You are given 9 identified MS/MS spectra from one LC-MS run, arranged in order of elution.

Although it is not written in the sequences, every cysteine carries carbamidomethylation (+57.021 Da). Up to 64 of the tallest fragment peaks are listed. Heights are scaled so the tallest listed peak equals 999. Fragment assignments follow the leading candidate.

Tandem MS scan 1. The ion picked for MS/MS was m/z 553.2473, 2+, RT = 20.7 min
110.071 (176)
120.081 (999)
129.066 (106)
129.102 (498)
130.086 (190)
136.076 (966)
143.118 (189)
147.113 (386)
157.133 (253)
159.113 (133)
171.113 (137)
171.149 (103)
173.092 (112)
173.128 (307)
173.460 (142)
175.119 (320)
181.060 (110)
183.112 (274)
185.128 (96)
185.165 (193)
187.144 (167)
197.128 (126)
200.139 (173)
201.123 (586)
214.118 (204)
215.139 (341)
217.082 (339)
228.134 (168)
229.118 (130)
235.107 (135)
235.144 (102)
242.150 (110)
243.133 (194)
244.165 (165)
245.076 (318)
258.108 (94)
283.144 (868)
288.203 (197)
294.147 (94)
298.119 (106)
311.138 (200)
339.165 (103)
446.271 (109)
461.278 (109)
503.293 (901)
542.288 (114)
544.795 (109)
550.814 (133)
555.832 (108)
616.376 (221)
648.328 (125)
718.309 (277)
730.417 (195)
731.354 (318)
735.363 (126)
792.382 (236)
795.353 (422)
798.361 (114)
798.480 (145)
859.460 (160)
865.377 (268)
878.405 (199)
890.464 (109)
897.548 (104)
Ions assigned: 147.113: y1 +K, 294.147: y2 +M[+15.9949], 795.353: y7, 311.138: b2 +FY, 129.102: y1-H2O, 130.086: y1-NH3, 731.354: y7-CH4SO, 283.144: a2, 120.081: immonium F, 136.076: immonium Y
Ranked matches:
* FYSVDEAM[+15.9949]K, highly likely
Calculated mass: 1104.4798 Da | Precursor error: +0.3 ppm | Neutral mass: 1104.480 Da
Likely co-fragmented peptide: DEENIGGTLR, 2+, precursor 552.27. Ions: 175.119: y1, 245.076: b2, 288.203: y2, 446.271: y4, 503.293: y5, 616.376: y6, 730.417: y7, 859.460: y8

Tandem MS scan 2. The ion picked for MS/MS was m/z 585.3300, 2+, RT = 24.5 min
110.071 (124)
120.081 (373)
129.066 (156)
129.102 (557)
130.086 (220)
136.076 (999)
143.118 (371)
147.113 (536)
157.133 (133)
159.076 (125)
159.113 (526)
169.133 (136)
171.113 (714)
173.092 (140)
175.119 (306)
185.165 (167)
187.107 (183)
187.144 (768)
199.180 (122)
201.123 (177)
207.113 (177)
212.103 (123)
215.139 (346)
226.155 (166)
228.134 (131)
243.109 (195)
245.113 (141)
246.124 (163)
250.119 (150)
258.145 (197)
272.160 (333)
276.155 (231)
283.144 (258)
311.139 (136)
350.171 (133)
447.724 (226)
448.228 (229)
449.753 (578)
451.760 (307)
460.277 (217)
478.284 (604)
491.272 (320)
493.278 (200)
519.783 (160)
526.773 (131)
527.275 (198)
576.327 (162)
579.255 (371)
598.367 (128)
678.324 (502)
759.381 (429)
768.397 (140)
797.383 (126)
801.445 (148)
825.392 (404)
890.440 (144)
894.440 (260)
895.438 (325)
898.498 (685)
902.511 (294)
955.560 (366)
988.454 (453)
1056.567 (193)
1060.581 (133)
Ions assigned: 147.113: y1 +K, 276.155: y2 +E, 460.277: y4 +AI, 801.445: y7 +NNI, 898.498: y8 +P, 449.753: y8++, 1056.567: y10 +GT, 171.113: b2 +IG, 272.160: b3 +T, 129.102: y1-H2O, 130.086: y1-NH3, 258.145: y2-H2O, 491.272: y9-H2O++, 519.783: y10-H2O++, 143.118: a2, 576.327: p-H2O++
Ranked matches:
* IGTPNNIAIEK, almost certain
Calculated mass: 1168.6452 Da | Precursor error: +0.2 ppm | Neutral mass: 1168.645 Da

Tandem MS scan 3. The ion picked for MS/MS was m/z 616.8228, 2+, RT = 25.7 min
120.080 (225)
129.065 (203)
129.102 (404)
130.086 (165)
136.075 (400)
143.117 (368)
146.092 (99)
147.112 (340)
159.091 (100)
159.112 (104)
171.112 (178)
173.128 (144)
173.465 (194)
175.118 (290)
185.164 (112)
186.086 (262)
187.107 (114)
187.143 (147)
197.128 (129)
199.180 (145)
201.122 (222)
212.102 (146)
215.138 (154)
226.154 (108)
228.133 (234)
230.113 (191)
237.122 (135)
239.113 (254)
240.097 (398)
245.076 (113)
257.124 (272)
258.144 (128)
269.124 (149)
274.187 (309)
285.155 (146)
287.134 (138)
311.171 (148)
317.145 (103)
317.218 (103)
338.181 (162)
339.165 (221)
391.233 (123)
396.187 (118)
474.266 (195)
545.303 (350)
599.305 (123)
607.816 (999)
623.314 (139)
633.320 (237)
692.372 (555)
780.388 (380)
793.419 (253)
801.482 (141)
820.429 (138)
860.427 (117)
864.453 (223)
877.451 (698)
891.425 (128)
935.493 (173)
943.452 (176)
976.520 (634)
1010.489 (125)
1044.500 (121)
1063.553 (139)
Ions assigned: 175.118: y1 +R, 274.187: y2 +V, 474.266: y4 +AE, 545.303: y5 +A, 692.372: y6 +F, 820.429: y7 +Q, 877.451: y8 +G, 976.520: y9 +V, 257.124: b2 +QQ, 860.427: y8-NH3, 239.113: b2-H2O, 240.097: b2-NH3, 338.181: b3-H2O, 339.165: b3-NH3, 396.187: b4-NH3, 607.816: p-H2O++, 186.086: internal GQ, 228.133: internal QV, 285.155: internal QVG, 120.080: immonium F
Ranked matches:
* QQVGQFAAEVR, almost certain
Calculated mass: 1231.6309 Da | Precursor error: +0.1 ppm | Neutral mass: 1231.631 Da

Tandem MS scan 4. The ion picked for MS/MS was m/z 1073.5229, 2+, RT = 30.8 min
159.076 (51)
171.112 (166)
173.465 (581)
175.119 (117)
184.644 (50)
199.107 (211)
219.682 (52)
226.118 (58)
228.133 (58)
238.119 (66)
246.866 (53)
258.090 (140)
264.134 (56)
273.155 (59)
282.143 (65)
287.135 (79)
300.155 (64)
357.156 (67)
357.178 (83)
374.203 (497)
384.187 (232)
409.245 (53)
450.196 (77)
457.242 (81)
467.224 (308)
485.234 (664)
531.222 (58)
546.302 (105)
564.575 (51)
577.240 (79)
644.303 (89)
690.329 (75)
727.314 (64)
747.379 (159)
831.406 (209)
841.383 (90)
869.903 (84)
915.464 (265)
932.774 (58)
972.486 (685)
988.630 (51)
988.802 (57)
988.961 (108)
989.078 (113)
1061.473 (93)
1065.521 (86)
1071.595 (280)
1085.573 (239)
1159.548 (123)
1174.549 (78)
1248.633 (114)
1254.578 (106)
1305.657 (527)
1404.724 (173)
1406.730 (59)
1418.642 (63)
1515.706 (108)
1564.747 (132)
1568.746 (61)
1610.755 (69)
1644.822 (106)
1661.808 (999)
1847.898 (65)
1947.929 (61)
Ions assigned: 409.245: y3 +YVK, 546.302: y4 +H, 747.379: y7 +GSG, 915.464: y9 +PA, 972.486: y10 +G, 1085.573: y11 +I, 1248.633: y12 +Y, 1305.657: y13 +G, 1404.724: y14 +V, 1564.747: y15 +C, 1661.808: y16 +P, 831.406: y16++, 1947.929: y19 +TGQ, 199.107: b2 +TP, 300.155: b3 +T, 357.178: b4 +G, 485.234: b5 +Q, 841.383: b8 +PCV, 1061.473: b10 +GY, 1174.549: b11 +I, 282.143: b3-H2O, 467.224: b5-H2O, 171.112: a2, 457.242: a5, 159.076: internal TG, 226.118: internal QP, 258.090: internal PC, 287.135: internal TGQ, 357.156: internal PCV, 384.187: internal PTGQ, 577.240: internal PCVGY, 690.329: internal PCVGYI
Ranked matches:
* TPTGQPCVGYIGPAGSGHYVK, almost certain
Calculated mass: 2145.0313 Da | Precursor error: -0.0 ppm | Neutral mass: 2145.031 Da

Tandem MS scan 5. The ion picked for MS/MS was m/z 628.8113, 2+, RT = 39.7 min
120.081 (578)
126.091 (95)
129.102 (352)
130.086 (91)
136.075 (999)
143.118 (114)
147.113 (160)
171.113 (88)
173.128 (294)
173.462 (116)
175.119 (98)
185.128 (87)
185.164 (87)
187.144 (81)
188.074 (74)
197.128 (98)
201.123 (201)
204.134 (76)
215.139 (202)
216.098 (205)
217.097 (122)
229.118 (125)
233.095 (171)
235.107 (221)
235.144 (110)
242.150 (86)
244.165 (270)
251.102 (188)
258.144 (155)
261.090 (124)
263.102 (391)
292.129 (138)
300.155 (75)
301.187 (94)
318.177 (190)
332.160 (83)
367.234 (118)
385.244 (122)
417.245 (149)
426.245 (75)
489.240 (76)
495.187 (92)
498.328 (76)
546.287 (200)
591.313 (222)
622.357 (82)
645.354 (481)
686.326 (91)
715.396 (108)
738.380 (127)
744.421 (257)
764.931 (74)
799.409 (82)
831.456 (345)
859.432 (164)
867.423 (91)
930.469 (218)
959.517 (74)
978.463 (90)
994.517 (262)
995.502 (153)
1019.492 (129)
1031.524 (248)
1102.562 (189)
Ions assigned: 147.113: y1 +K, 204.134: y2 +G, 318.177: y3 +N, 417.245: y4 +V, 546.287: y5 +E, 645.354: y6 +V, 744.421: y7 +V, 831.456: y8 +S, 994.517: y9 +Y, 263.102: b2 +FD, 129.102: y1-H2O, 130.086: y1-NH3, 495.187: b4-H2O, 235.107: a2, 201.123: internal VE-CO, 229.118: internal VE, 251.102: internal YS, 120.081: immonium F, 136.075: immonium Y
Ranked matches:
* FDYSVVEVNGK, almost certain
Calculated mass: 1255.6085 Da | Precursor error: -0.3 ppm | Neutral mass: 1255.608 Da

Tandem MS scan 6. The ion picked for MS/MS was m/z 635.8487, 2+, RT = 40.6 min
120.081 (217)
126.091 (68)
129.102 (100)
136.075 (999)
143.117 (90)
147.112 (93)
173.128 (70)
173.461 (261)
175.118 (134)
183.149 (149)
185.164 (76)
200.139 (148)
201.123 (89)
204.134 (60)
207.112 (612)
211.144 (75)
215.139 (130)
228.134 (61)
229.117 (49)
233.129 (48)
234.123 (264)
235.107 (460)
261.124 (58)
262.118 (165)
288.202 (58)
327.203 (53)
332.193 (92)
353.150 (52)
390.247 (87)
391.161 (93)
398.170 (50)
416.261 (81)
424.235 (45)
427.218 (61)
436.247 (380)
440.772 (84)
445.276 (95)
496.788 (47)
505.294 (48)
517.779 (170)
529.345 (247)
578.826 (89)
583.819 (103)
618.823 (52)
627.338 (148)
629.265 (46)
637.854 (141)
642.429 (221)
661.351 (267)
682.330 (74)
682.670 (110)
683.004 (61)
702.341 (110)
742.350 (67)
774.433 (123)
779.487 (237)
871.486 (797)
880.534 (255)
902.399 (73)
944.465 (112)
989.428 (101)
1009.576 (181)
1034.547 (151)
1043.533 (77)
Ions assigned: 175.118: y1 +R, 288.202: y2 +I, 416.261: y3 +Q, 529.345: y4 +L, 642.429: y5 +I, 779.487: y6 +H, 390.247: y6++, 880.534: y7 +T, 440.772: y7++, 1009.576: y8 +E, 505.294: y8++, 578.826: y9++ +F, 262.118: b2 +NF, 391.161: b3 +E, 629.265: b5 +TH, 742.350: b6 +I, 234.123: a2, 627.338: p-NH3++, 120.081: immonium F
Ranked matches:
* NFETHILQIR, almost certain
Calculated mass: 1269.6830 Da | Precursor error: -0.1 ppm | Neutral mass: 1269.683 Da

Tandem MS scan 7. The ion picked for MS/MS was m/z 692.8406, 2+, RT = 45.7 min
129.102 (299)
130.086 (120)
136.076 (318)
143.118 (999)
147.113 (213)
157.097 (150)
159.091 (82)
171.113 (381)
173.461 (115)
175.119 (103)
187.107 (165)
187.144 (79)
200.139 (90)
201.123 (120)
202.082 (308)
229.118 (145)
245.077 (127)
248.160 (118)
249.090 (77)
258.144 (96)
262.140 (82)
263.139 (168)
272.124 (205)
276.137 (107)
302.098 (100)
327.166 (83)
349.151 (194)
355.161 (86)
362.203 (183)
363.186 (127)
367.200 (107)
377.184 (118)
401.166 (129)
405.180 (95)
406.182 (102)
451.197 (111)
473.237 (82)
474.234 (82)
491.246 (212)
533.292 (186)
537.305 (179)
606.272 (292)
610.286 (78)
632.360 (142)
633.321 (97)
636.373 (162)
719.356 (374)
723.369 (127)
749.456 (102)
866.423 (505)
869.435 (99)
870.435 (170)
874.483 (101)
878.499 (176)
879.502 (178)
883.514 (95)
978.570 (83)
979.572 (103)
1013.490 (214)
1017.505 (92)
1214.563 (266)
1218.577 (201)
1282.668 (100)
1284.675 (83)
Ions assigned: 147.113: y1 +K, 248.160: y2 +T, 362.203: y3 +N, 491.246: y4 +E, 606.272: y5 +D, 719.356: y6 +L, 866.423: y7 +F, 1013.490: y8 +F, 1214.563: y10 +SN, 171.113: b2 +AV, 258.144: b3 +S, 129.102: y1-H2O, 130.086: y1-NH3, 473.237: y4-H2O, 355.161: b4-NH3, 143.118: a2, 349.151: internal SNF
Ranked matches:
* AVSNFFLDENTK, almost certain
Calculated mass: 1383.6670 Da | Precursor error: -0.3 ppm | Neutral mass: 1383.667 Da

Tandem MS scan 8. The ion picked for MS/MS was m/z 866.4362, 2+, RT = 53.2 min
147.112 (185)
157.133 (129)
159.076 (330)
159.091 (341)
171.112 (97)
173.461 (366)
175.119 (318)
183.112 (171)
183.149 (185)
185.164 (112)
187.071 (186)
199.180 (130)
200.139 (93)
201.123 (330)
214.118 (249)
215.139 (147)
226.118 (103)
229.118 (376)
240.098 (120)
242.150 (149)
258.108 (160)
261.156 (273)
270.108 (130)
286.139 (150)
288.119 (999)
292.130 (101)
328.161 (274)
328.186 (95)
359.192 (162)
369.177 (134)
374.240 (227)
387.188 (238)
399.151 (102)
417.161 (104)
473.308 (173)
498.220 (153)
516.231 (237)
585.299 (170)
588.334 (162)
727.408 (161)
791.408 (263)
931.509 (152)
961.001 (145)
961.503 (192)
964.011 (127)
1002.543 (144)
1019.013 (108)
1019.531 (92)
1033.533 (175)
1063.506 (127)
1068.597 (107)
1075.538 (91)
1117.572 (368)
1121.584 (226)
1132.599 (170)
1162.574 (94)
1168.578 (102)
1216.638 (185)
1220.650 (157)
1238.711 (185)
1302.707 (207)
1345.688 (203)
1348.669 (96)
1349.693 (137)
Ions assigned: 147.112: y1 +K, 261.156: y2 +N, 374.240: y3 +L, 473.308: y4 +V, 588.334: y5 +D, 931.509: y8 +TEI, 1002.543: y9 +A, 1117.572: y10 +D, 1216.638: y11 +V, 1345.688: y12 +E, 159.076: b2 +TG, 288.119: b3 +E, 387.188: b4 +V, 516.231: b5 +E, 270.108: b3-H2O, 369.177: b4-H2O, 498.220: b5-H2O, 359.192: a4, 286.139: internal GEV, 328.186: internal VEV, 417.161: internal DATE
Ranked matches:
* TGEVEVDATEIDVLNK, almost certain
Calculated mass: 1730.8574 Da | Precursor error: +0.2 ppm | Neutral mass: 1730.858 Da

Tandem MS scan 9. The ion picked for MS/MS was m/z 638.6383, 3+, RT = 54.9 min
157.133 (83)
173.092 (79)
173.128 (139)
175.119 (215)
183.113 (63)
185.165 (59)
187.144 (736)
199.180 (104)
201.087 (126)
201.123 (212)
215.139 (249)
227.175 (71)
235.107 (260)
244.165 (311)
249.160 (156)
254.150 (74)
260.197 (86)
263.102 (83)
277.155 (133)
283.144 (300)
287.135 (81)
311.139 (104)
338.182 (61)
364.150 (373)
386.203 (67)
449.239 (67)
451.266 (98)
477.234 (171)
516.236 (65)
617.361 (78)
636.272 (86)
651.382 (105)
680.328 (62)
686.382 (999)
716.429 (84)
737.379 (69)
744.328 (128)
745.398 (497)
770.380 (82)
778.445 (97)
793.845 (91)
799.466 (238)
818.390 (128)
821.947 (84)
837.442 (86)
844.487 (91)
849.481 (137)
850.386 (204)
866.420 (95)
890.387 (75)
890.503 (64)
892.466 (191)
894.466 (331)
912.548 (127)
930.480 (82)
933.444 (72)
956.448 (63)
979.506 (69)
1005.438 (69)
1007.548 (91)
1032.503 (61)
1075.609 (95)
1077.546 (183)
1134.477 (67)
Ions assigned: 175.119: y1 +R, 516.236: y4 +M[+15.9949]GH, 744.328: y6 +PM, 1005.438: y8 +FN, 1134.477: y9 +E, 636.272: y10++ +H, 793.845: y13++ +DSL, 850.386: y14++ +I, 215.139: b2 +TL, 680.328: y6-CH4SO, 364.150: y6-NH3++, 818.390: y14-CH4SO++, 187.144: a2, 338.182: internal SLH
Ranked matches:
* TLIDSLHEFNPMM[+15.9949]GHR, highly likely
* TLIDSLHEFNPM[+15.9949]MGHR, less likely
These differ only in where the modification sits.
Calculated mass: 1912.8924 Da | Precursor error: +0.4 ppm | Neutral mass: 1912.893 Da

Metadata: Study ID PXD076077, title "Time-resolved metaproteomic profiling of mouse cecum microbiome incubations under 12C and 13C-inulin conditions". Proteins were digested with trypsin. Setup: Orbitrap Fusion, HCD.